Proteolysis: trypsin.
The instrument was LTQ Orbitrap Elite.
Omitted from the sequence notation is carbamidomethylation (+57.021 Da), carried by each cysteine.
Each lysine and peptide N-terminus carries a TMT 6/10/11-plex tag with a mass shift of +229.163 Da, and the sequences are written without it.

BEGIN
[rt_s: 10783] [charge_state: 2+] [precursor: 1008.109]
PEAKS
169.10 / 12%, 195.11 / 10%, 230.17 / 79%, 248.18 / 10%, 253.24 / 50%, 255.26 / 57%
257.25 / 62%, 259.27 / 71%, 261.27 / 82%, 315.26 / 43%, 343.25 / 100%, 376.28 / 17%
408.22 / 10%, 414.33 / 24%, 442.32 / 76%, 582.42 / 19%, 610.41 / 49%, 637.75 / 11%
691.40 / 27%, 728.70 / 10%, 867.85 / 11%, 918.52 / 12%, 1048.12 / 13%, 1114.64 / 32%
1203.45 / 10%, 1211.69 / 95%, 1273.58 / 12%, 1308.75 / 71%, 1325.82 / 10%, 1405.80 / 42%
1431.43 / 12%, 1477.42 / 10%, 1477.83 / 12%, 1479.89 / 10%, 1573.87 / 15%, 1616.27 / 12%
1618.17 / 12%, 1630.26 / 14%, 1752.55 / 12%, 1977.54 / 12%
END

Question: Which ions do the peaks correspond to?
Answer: internal PA (169.10), internal PP (195.11), tag ion (230.17), a1 (315.26), b1 (343.25), y1 (376.28), internal PPVN (408.22), a2 (414.33), b2 (442.32), a4 (582.42), b4 (610.41), y3 (691.40), y5 (918.52), y7 (1114.64), y8 (1211.69), y9 (1308.75), y10 (1405.80)

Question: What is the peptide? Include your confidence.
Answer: LVPAPPPPVNIWEK
Match confidence: 0.99

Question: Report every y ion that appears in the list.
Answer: y1, y3, y5, y7, y8, y9 and y10.

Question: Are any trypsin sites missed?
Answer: None were missed.